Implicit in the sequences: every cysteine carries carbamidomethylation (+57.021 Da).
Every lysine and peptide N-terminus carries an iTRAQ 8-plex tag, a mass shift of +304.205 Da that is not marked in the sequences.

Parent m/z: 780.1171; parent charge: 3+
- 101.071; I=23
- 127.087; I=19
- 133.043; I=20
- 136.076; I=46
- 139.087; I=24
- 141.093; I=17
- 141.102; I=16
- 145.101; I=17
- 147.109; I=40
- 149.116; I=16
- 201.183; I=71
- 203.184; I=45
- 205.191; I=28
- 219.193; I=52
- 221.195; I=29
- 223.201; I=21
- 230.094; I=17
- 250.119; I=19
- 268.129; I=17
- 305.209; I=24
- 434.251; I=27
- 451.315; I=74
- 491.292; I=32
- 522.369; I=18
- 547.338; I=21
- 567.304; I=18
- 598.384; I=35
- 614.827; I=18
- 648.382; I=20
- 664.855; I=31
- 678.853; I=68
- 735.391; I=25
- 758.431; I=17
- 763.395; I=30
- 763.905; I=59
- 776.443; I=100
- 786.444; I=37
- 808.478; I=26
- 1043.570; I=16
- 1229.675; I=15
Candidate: ELTQPTSVSVALGQTAK
Probability correct: 90%
Precursor error: -3.0 ppm | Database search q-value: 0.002
Fragment ions: 451.32 y1; 808.48 y5; 434.25 b1; 547.34 b2; 648.38 b3; 776.44 b4; 758.43 b4-18; 1043.57 b7-18; 1229.68 b9-18; 101.07 immonium Q; 305.21 whole tag

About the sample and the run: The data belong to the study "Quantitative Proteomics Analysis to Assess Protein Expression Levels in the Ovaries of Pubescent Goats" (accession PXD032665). The sample was sourced from Capra hircus. The digest was prepared with trypsin. The mass spectrometer was Q Exactive HF.